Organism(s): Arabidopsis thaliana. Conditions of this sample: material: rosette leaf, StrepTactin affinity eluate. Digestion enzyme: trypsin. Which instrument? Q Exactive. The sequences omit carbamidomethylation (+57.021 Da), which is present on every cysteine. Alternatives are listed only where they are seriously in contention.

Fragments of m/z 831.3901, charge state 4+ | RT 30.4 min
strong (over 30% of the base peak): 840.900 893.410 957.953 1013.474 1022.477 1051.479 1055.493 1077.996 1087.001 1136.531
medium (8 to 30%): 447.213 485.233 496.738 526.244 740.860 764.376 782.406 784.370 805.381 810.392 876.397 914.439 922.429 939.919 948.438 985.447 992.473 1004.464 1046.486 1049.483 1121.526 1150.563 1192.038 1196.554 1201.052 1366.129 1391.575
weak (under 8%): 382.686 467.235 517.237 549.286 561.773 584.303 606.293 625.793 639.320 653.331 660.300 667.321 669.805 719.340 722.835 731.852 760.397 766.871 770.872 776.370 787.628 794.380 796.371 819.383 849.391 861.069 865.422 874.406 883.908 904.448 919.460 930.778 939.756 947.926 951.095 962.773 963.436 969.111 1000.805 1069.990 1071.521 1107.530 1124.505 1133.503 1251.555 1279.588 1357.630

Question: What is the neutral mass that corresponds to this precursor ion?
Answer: It comes to 3321.531 Da, via (m/z − 1.00728) × 4.

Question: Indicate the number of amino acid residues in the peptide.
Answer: Peptide length = 29 residues.

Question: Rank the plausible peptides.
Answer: SAPLSHNSQEVEESFAEEEFRHPTVHSIE
Estimated confidence: 99%
Other possibilities: n/a

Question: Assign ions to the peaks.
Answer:
1087.001  y18^2
1055.493  y27^3
1022.477  y17^2
957.953  y16^2
1077.996  y18-H2O^2
1051.479  b10
840.900  y14^2
1136.531  y19^2
1013.474  y17-H2O^2
914.439  y15^2
1201.052  y20^2
1192.038  y20-H2O^2
485.233  y4
782.406  y7
805.381  y13^2
985.447  y25^3
922.429  b9
1150.563  b11
526.244  b10^2
740.860  y12^2
517.237  b10-H2O^2
1279.588  b12
794.380  b8
919.460  y8
796.371  y13-H2O^2
584.303  y5
731.852  y12-H2O^2
776.370  b8-H2O

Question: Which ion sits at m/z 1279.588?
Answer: m/z 1279.588 is assigned as b12, that is, the first 12 residues (SAPLSHNSQEVE), charge 1+.

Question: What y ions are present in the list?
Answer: y4, y5, y7, y8, y12, y13, y14, y15, y16, y17, y18, y19, y20, y25 and y27.

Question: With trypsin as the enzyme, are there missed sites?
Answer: Missed after R21; count 1.

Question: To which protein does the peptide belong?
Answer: Flocculation protein (DUF1296) (At3g07660, Q0WUY5), residues 410 to 438; the same sequence is also encoded elsewhere (other genes: 3).